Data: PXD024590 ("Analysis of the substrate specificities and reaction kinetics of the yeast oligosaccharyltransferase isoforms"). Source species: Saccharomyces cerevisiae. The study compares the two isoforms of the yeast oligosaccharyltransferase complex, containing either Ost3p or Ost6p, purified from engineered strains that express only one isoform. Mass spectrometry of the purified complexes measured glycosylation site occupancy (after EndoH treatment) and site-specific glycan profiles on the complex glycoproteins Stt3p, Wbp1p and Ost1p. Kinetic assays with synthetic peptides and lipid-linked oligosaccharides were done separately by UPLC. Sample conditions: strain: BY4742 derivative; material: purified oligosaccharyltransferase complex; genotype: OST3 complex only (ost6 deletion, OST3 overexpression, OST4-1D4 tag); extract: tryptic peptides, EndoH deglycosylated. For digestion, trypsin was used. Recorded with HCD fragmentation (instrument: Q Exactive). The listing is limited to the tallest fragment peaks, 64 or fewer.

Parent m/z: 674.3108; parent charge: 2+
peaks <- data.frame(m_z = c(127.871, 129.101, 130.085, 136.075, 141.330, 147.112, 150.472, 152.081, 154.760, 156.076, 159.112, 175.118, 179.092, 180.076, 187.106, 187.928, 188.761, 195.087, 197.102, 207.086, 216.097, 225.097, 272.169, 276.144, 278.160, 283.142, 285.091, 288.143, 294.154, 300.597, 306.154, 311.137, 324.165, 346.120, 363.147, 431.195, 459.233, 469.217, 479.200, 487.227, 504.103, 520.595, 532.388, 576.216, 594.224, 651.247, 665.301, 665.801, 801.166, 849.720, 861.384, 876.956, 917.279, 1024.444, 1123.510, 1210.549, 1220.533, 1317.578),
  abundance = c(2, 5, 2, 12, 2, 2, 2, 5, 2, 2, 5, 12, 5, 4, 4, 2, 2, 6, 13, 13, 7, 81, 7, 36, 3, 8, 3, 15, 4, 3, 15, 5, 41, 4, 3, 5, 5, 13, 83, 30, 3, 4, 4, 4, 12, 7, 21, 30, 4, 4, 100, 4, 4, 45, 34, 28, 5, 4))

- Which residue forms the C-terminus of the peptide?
  R, that is, arginine.

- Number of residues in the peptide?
  Residue count: 12.

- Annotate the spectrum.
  [(175.118, "y1"), (479.200, "y4"), (594.224, "y5"), (651.247, "y6"), (861.384, "y8"), (431.195, "y8^2+"), (1024.444, "y9"), (1123.510, "y10"), (1210.549, "y11"), (225.097, "b2"), (324.165, "b3"), (487.227, "b4"), (576.216, "y5-H2O"), (207.086, "b2-H2O"), (306.154, "b3-H2O"), (469.217, "b4-H2O"), (197.102, "a2"), (459.233, "a4"), (665.301, "precursor-H2O^2+"), (159.112, "internal SV-CO"), (187.106, "internal SV"), (136.075, "imm Y"), (665.801, "precursor-H2O^2+ isotope")]

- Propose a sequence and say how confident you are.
    HSVYPLGN[Deamidated]GSC[Carbamidomethyl]R (near certain, 99%)